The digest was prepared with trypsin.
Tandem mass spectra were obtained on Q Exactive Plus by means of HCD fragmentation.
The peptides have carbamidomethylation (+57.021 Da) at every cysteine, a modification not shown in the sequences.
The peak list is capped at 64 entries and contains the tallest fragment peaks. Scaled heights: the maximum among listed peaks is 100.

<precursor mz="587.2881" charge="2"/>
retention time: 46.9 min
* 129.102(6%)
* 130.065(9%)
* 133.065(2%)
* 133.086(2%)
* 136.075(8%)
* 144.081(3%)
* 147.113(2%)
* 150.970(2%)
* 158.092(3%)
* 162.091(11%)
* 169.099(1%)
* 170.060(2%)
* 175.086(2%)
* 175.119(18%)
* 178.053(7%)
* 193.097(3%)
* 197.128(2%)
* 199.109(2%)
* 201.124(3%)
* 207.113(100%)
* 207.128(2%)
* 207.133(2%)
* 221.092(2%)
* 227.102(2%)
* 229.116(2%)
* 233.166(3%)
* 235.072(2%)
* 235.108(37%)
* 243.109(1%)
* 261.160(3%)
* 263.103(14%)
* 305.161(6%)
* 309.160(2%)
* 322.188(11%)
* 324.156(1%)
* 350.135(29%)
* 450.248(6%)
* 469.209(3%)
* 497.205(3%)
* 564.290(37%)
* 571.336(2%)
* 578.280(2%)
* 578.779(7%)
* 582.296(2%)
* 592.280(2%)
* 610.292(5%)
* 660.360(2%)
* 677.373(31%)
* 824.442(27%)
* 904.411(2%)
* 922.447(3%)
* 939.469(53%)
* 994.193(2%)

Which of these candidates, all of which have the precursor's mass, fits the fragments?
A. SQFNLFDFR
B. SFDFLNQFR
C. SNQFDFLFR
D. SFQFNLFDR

B

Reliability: firm
Peaks accounted for: 158.092 = y1-NH3 | 175.119 = y1 | 207.113 = a2 | 233.166 = internal FL-CO | 235.108 = b2 | 243.109 = internal NQ | 261.160 = internal FL | 263.103 = internal FD | 305.161 = y2-NH3 | 322.188 = y2 | 350.135 = b3 | 450.248 = y3 | 469.209 = a4 | 497.205 = b4 | 564.290 = y4 | 578.280 = p-H2O^2 | 578.779 = p-NH3^2 | 582.296 = a5 | 592.280 = b5-H2O | 610.292 = b5 | 677.373 = y5 | 824.442 = y6 | 922.447 = y7-NH3 | 939.469 = y7